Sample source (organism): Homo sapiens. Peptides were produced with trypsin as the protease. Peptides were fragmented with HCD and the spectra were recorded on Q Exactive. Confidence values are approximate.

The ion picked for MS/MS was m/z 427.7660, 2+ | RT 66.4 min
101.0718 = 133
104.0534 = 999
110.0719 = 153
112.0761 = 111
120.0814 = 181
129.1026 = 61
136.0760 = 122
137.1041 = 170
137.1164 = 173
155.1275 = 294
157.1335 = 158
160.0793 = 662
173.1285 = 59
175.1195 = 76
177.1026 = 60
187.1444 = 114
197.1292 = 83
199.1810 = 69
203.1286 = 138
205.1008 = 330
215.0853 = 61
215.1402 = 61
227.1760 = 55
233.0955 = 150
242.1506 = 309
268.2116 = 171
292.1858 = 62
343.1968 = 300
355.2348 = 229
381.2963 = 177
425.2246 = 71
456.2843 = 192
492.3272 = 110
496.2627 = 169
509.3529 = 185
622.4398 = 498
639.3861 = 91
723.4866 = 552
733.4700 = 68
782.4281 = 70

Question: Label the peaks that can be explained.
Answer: {"immonium M": 104.0534, "y6+": 723.4866, "y5+": 622.4398, "a2+": 205.1008, "int LQ": 242.1506, "int TLQ": 343.1968, "y1+": 155.1275, "int LQL": 355.2348, "int TLQL": 456.2843, "y4+": 509.3529, "y3+": 381.2963, "y1-H2O+": 137.1164, "y2+": 268.2116, "b2+": 233.0955, "immonium Q": 101.0718, "int TL-CO": 187.1444, "y4-NH3+": 492.3272, "int TL-H2O": 197.1292, "int LI-CO": 199.1810, "b2-H2O+": 215.0853, "int TL": 215.1402, "int LI": 227.1760}

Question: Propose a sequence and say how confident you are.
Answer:
1. MTLQLIK(+8) - 99%

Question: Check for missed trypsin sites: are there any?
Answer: Missed sites: 0.

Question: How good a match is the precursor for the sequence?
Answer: Using the theoretical m/z of 427.7666, one obtains an error of -1.4 ppm.

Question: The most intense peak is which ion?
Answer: m/z 104.0534 corresponds to immonium M, i.e. the immonium ion of methionine.